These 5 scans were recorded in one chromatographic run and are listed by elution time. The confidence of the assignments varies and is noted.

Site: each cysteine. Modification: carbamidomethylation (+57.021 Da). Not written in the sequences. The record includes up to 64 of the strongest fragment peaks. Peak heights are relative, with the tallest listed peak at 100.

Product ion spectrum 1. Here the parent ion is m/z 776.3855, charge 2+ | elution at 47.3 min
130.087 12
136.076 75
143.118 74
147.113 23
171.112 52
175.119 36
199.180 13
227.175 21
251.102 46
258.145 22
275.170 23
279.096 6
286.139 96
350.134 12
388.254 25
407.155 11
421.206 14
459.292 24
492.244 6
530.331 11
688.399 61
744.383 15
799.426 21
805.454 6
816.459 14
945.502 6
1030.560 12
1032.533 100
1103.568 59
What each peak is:
147.113 y1+ +K
275.170 y2+ +Q
388.254 y3+ +L
459.292 y4+ +A
530.331 y5+ +A
688.399 y7+ +GT
816.459 y8+ +Q
945.502 y9+ +Q[+0.9840]
1032.533 y10+ +S
1103.568 y11+ +A
171.112 b2+ +GL
286.139 b3+ +D
130.087 y1-NH3+
799.426 y8-NH3+
143.118 a2+
258.145 a3+
251.102 internal DY-CO
279.096 internal DY
350.134 internal DYA
136.076 immonium Y
Proposed sequence: GLDYASQ[+0.9840]QGTAALQK
Est. probability: 98%
Precursor error: -0.8 ppm; Backbone bonds with an ion: 12 of 14; Source protein: Bactericidal permeability-increasing protein (BPI, P17213); Observed mass: 1550.756 Da

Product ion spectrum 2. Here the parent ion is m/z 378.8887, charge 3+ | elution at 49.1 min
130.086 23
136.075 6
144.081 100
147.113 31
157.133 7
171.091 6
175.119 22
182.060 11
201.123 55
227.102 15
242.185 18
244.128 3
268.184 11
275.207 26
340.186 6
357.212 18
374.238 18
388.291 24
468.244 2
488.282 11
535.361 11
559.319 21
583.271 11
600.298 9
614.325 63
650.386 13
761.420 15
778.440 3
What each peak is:
147.113 y1+ +K
275.207 y2+ +K
388.291 y3+ +L
535.361 y4+ +F
268.184 y4++
650.386 y5+ +N[+0.9840]
778.440 y6+ +Q
244.128 b2+ +KD
357.212 b3+ +L
600.298 b5+ +QN[+0.9840]
130.086 y1-NH3+
761.420 y6-NH3+
227.102 b2-NH3+
340.186 b3-NH3+
468.244 b4-NH3+
583.271 b5-NH3+
Proposed sequence: KDLQN[+0.9840]FLKK
Est. probability: 99%
Precursor error: -0.2 ppm; Backbone bonds with an ion: 7 of 8; Source protein: Protein S100-A9 (S100A9, P06702); Observed mass: 1133.644 Da

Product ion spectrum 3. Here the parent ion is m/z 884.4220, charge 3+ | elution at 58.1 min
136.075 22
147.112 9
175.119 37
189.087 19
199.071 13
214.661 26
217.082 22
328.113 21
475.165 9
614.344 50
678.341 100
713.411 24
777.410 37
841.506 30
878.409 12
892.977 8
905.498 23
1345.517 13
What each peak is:
175.119 y1+ +R
678.341 y5+
777.410 y6+ +V
905.498 y7+ +K
892.977 y15++
217.082 b2+ +DT
475.165 b4+ +EE
1345.517 b11+
614.344 y5-CH4SO+
713.411 y6-CH4SO+
841.506 y7-CH4SO+
199.071 b2-H2O+
328.113 b3-H2O+
189.087 a2+
878.409 p-NH3+++
Proposed sequence: DTEEEDFHVDQVTTVKVPM[+15.9949]MKR picked at isotope +1
Est. probability: 45%
Competing matches: DTEEEDFHVDQVTTVKVPMM[+15.9949]KR picked at isotope +1, 20%; DTEEEDFHVDQVTTVKVP[+15.9949]MMKR picked at isotope +1, 20%
Source protein: Alpha-1-antitrypsin (SERPINA1, P01009); Observed mass: 2650.244 Da (M+1 peak)

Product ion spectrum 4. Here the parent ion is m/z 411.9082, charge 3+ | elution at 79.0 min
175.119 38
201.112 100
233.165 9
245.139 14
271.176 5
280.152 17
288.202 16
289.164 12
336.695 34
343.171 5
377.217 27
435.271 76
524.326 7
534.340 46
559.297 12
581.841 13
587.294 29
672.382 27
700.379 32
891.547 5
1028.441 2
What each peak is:
175.119 y1+ +R
288.202 y2+ +I
435.271 y3+ +F
534.340 y4+ +V
891.547 y7+ +PFL
524.326 y8++ +R
581.841 y9++ +N[+0.9840]
343.171 b3+ +AN[+0.9840]R
587.294 b5+ +PF
700.379 b6+ +L
271.176 y2-NH3+
559.297 a5+
672.382 a6+
Proposed sequence: AN[+0.9840]RPFLVFIR
Est. probability: 99%
Precursor error: -0.2 ppm; Backbone bonds with an ion: 8 of 9; Source protein: Antithrombin-III (SERPINC1, P01008); Observed mass: 1232.703 Da

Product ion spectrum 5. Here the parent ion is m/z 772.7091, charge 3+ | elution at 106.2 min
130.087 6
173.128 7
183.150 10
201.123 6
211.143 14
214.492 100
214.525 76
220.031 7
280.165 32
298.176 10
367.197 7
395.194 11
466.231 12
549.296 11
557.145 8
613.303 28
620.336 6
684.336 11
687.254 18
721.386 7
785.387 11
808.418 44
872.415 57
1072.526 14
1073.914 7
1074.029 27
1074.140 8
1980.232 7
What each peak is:
395.194 y3+ +M[+15.9949]TK
466.231 y4+ +A
613.303 y5+ +F
684.336 y6+ +A
785.387 y7+ +T
872.415 y8+ +S
1072.526 y10+ +SI
687.254 b6+
130.087 y1-NH3+
620.336 y6-CH4SO+
721.386 y7-CH4SO+
808.418 y8-CH4SO+
557.145 b5-NH3+
280.165 internal LSP-H2O
298.176 internal LSP
Proposed sequence: N[+0.9840]N[+0.9840]NDNIFLSPLSISTAFAM[+15.9949]TK
Est. probability: 20%
Competing matches: NN[+0.9840]N[+0.9840]DNIFLSPLSISTAFAM[+15.9949]TK, 20%; N[+0.9840]NN[+0.9840]DNIFLSPLSISTAFAM[+15.9949]TK, 15%; NN[+0.9840]NDN[+0.9840]IFLSPLSISTAFAM[+15.9949]TK, 10%
Observed mass: 2315.105 Da

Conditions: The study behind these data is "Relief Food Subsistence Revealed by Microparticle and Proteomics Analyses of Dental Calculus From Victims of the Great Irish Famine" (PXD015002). The sample under study is from Homo sapiens. Recorded for this sample: material: dental calculus (archaeological). Digest: trypsin. The mass spectrometer used for acquisition was Q Exactive.